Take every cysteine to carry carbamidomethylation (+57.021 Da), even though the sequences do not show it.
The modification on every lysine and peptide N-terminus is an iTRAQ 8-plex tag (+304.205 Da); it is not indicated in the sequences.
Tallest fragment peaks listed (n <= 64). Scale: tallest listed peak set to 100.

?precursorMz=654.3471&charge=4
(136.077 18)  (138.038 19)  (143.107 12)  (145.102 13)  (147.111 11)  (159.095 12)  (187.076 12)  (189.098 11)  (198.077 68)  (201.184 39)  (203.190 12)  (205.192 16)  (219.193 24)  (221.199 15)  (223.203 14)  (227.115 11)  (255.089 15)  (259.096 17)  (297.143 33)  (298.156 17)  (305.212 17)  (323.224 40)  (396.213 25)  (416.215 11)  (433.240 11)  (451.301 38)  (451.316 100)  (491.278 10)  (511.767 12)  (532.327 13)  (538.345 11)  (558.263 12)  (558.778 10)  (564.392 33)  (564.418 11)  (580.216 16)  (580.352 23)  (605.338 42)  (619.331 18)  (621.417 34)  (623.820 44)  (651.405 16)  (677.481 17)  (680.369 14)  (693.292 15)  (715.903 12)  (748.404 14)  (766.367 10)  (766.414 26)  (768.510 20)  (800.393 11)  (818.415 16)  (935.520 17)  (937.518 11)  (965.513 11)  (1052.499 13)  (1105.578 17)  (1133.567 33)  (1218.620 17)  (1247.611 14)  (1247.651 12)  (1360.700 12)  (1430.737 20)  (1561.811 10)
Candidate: YHPESSQLLAMGEVFGIK (99%)
PTMs: only the fixed ones
Molecular formula: C105[13C]14H188N28[15N]2O33S
Theoretical neutral mass: 2613.4086 Da
Error: -18.8 ppm
Share of listed intensity explained: 30%
Bonds covered: 10 of 17
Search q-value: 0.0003
Protein: ACT domain-containing protein ACR (DS421_19g671000, A0A6B9VCD4)
Precursor neutral mass: 2613.359 Da
Fragment ions: 136.077 imm. Y, 305.212 cleaved tag, 416.215 b4++, 451.316 y1+, 558.778 b7-NH3++, 564.392 y2+, 605.338 b2+, 621.417 y3+, 623.820 b8++, 680.369 b9++, 1133.567 b7+, 1430.737 b10+, 1561.811 b11+

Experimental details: Sample origin: Arachis hypogaea. Conditions of this sample: run type: fraction series; material: shell; extract: high-pH reversed-phase peptide fraction; itraq channels: mixed treatment conditions. Digestion enzyme: trypsin. The data come from TripleTOF 5600.